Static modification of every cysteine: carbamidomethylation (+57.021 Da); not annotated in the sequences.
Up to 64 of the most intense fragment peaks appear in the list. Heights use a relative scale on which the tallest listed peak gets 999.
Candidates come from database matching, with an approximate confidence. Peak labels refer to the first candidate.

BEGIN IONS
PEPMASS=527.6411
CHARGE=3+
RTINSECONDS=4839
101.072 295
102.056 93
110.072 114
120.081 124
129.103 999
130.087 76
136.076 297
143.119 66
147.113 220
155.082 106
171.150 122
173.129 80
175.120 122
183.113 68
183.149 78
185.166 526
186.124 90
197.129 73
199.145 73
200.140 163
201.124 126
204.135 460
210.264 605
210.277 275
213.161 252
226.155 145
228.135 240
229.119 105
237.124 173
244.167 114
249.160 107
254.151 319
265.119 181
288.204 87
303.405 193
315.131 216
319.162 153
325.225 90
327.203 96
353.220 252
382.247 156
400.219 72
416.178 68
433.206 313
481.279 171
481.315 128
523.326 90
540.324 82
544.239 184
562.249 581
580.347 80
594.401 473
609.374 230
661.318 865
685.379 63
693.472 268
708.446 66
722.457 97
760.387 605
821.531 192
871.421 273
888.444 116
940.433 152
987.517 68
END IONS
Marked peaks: y1 +K 147.113; y2 +G 204.135; y3 +D 319.162; y4 +N 433.206; y5 +E 562.249; y6 +V 661.318; y7 +V 760.387; y8 +Q 888.444; y9 +V 987.517; b2 +VL 213.161; b6 594.401; b7 +V 693.472; b8 +Q 821.531; y1-H2O 129.103; y1-NH3 130.087; y2-H2O 186.124; y4-NH3 416.178; y5-H2O 544.239; y8-NH3 871.421; a2 185.166; internal PG 155.082; internal VV-CO 171.150; internal VV 199.145; internal VQ-CO 200.140; internal VE-CO 201.124; internal KP 226.155; internal VQ 228.135; internal VE 229.119; internal PGV 254.151; internal VVQ 327.203; internal PGVV 353.220; internal KPGV 382.247; internal PGVVQ 481.279; internal PGVVQV 580.347; Imm-Q 101.072; Imm-E 102.056
Rank 1: VLKPGVVQVVENDGK
ID confidence: very strong
PTMs: none
Mass error: +5.1 ppm
Matched intensity: 70%
Backbone bonds with an ion: 10 of 14
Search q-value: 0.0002
Source protein: ATP synthase F(1) complex subunit delta, mitochondrial (ATPsyndelta, Q9W2X6)
Specificity: one end was not made by the enzyme
Residues the ladder does not order: V1-L2, K3-V6

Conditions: Sample organism: Drosophila melanogaster. Enzymatic digestion was performed using trypsin. Ion dissociation was performed by HCD.